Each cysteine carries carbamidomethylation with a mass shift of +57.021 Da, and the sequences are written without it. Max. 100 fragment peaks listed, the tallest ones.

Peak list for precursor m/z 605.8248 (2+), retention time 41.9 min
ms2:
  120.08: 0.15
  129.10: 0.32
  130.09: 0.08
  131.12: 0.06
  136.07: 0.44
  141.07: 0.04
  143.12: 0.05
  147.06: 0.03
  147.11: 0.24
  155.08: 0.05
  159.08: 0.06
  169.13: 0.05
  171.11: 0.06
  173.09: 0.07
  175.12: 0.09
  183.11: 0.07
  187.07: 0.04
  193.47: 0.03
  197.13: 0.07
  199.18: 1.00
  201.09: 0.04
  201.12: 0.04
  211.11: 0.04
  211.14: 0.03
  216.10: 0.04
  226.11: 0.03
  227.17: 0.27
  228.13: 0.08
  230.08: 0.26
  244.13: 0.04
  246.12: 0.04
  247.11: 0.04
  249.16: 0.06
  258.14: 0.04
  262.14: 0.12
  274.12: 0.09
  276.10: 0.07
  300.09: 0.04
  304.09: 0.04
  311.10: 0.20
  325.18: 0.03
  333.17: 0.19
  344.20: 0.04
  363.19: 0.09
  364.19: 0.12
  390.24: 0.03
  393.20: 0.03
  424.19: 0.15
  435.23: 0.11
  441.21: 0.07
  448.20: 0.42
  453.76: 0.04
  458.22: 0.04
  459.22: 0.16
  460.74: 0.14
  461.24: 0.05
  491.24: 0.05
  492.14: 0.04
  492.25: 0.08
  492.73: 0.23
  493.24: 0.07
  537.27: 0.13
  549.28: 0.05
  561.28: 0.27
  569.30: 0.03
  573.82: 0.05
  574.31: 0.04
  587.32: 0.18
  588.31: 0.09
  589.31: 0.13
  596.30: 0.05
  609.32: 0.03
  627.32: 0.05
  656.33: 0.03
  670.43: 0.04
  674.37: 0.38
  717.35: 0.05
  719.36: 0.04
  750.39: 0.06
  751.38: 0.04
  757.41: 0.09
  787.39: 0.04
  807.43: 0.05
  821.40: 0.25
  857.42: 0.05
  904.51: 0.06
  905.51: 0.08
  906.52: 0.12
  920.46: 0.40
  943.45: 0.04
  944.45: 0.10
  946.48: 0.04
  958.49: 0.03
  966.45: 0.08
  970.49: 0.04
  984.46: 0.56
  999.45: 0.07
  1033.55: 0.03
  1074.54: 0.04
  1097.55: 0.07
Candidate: LIYM[Oxidation]ILN[Deamidated]GEK - firm, 99%
Modifications: oxidation on M4 and deamidation on N7
Precursor mass error: +2.9 ppm
Protein: Coatomer subunit beta (copb-1, Q9TYL9)
Location: 45-54
Explained peaks: 199.18 a2; 984.46 y8; 136.07 Imm-Y; 448.20 y4; 920.46 y8-64; 674.37 y6; 129.10 y1-18; 561.28 y5; 227.17 b2; 821.40 y7; 147.11 y1; 492.73 y8^2; 311.10 internal-YM[Oxidation]; 333.17 y3; 424.19 internal-IYM[Oxidation]; 537.27 b4; 757.41 y7-64; 130.09 y1-17; 966.45 y8-18; 1097.55 y9; 159.08 internal-GE-28; 549.28 y9^2; 573.82 prec-64^2; 187.07 internal-GE; 258.14 y2-18; 1033.55 y9-64

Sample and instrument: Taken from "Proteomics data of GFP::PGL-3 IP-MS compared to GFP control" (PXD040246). The sample material stems from Caenorhabditis elegans. Experimental condition: material: embryos; treatment: heat stress (26 °C); extract: GFP-Trap immunoprecipitation. Digestion protease: trypsin. MS/MS on Orbitrap Exploris 480, fragmentation by HCD.